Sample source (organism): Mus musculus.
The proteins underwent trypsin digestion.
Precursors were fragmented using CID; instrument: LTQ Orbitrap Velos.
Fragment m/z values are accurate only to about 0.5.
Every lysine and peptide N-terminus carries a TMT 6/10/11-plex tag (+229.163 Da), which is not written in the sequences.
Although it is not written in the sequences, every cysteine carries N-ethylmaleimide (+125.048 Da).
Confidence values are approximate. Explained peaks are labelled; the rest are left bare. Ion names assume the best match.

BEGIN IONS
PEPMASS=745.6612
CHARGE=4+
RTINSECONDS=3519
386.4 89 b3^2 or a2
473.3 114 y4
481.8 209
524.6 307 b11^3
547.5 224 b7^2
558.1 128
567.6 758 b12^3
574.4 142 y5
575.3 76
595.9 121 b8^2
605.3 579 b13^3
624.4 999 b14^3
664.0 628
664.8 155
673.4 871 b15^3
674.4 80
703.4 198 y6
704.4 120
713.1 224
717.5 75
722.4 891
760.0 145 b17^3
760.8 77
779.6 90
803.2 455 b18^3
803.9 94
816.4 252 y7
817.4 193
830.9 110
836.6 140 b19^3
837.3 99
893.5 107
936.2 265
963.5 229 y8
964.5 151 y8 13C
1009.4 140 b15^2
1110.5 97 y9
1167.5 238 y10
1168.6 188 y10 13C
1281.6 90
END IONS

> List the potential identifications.
SPKPGPAPHDQELGFFLETGLQR
ID confidence: secure

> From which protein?
Tetratricopeptide repeat protein 7B (Ttc7b, E9Q6P5), residues 202 to 224.

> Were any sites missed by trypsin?
Count: 0.

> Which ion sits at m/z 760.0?
m/z 760.0, ion b17^3, the first 17 residues (SPKPGPAPHDQELGFFL), charge 3+.